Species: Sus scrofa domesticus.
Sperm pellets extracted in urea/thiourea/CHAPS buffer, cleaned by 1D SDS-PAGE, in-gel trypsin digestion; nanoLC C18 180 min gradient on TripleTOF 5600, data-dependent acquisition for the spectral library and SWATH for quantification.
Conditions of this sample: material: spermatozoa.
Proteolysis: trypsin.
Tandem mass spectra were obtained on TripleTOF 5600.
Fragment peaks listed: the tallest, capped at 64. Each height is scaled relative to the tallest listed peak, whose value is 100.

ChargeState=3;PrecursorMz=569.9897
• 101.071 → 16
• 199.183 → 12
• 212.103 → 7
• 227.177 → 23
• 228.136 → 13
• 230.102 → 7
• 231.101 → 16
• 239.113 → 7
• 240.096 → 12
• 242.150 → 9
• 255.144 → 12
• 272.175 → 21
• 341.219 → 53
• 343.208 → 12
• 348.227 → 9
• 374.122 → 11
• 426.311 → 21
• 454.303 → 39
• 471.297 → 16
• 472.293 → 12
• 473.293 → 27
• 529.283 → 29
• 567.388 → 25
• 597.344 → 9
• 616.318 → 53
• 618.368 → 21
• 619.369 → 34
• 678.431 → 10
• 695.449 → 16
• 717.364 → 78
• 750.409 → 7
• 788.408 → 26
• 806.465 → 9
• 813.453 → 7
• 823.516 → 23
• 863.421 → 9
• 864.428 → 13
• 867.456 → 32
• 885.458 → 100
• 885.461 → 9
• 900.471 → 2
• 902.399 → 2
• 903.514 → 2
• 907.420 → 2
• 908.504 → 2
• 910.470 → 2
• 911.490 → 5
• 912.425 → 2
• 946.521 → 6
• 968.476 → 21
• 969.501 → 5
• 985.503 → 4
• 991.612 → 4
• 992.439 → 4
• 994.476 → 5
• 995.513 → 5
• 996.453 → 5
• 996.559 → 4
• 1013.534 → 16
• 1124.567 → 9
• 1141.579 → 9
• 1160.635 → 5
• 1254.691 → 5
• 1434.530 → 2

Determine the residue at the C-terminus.
Residue: arginine (R).

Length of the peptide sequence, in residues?
Residue count: 15.

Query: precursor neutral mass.
By the relation M = (m/z − 1.00728) × 3, M is 1706.947 Da.

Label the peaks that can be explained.
272.175 y2, 343.208 y3, 529.283 y4, 616.318 y5, 717.364 y6, 788.408 y7, 885.458 y8, 1013.534 y9, 1141.579 y10, 227.177 b2, 341.219 b3, 454.303 b4, 567.388 b5, 695.449 b6, 823.516 b7, 991.612 b9, 255.144 y2-NH3, 867.456 y8-H2O, 995.513 y9-H2O, 1124.567 y10-NH3, 678.431 b6-NH3, 806.465 b7-NH3, 903.514 b8-NH3, 199.183 a2, 426.311 a4, 228.136 int IN, 242.150 int LQ, 101.071 immonium Q

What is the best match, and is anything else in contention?
LINLLQQPATSWAPR
Match probability: 99%

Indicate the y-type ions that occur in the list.
y2, y3, y4, y5, y6, y7, y8, y9 and y10.

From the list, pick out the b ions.
b2, b3, b4, b5, b6, b7 and b9.